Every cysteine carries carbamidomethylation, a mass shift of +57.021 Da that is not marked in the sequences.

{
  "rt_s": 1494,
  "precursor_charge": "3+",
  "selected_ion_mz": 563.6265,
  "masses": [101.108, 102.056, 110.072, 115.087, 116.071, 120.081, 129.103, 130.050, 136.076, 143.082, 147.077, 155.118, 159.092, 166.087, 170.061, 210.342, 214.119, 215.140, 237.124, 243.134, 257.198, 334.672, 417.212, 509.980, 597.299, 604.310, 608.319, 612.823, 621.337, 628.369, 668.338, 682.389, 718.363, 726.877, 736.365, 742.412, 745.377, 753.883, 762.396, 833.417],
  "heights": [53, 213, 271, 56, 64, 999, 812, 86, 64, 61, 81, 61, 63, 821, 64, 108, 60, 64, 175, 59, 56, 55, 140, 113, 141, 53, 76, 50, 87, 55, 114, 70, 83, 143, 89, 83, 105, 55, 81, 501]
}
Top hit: KKLEENNPDRVEAF
Conf.: almost certain, 99%
PTMs: none
Error: +2.8 ppm
Cleavages seen: 9 of 13
Precursor neutral mass: 1687.858 Da
Order not shown by the fragments: L3-E5, V11-E12
Assigned peaks: 166.087 y(1), 237.124 y(2), 621.337 y(5), 736.365 y(6), 833.417 y(7), 417.212 y(7)^2, 257.198 b(2), 129.103 b(2)^2, 628.369 b(5), 742.412 b(6), 612.823 b(10)^2, 726.877 b(12)^2, 762.396 b(13)^2, 604.310 y(5)-NH3, 753.883 b(13)-NH3^2, 101.108 a(1), 215.140 LE-CO internal, 243.134 LE internal, 597.299 PDRVE internal, 668.338 PDRVEA internal, 102.056 imm E, 120.081 imm F

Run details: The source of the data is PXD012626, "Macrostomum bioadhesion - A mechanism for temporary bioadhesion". Species: Macrostomum lignano. Sample conditions: strain: DV1; material: tail tissue; extract: deglycosylated. The digestion used Lys-N. Instrument used: Q Exactive. Fragmentation used: HCD.